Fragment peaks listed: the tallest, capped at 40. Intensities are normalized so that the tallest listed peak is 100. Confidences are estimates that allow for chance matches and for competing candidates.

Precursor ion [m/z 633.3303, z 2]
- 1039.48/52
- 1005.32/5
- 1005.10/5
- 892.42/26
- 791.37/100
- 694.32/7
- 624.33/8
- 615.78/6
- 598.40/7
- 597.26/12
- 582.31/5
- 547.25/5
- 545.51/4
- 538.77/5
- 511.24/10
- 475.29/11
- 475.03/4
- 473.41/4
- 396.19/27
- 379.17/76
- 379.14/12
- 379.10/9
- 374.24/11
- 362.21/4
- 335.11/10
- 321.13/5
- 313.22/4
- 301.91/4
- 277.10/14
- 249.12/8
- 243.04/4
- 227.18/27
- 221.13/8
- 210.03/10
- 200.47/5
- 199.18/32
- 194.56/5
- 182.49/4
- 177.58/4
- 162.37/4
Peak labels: 791.37 (y7), 1039.48 (y9), 199.18 (a2), 396.19 (y7^2), 227.18 (b2), 892.42 (y8), 475.29 (b4), 374.24 (b3), 511.24 (y9-18^2), 221.13 (int. FT-28), 624.33 (p-18^2), 249.12 (int. FT), 694.32 (y6), 547.25 (y5), 362.21 (int. LFT)
Suggested sequence: LLFTPFGGEER (0.99)
Chemical formula: C59H88N14O17 | Monoisotopic mass: 1264.6452 Da | Precursor error: +0.7 ppm | Intensity explained: 60% | Protein: SAM-dependent methyltransferase UbiE/COQ5 family (cbdbA1683, A0A916KNE3) | Protein positions: 30-40 | Organism: Dehalococcoides mccartyi | Measured neutral mass: 1264.646 Da

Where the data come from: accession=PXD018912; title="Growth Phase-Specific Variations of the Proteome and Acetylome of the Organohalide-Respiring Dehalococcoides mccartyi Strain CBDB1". Sampled organism(s): Dehalococcoides mccartyi CBDB1. Sample details: strain: CBDB1; material: cells; medium: carbonate-buffered synthetic medium with acetate, hydrogen and 1,2,3-trichlorobenzene. Peptides were generated by digestion with trypsin.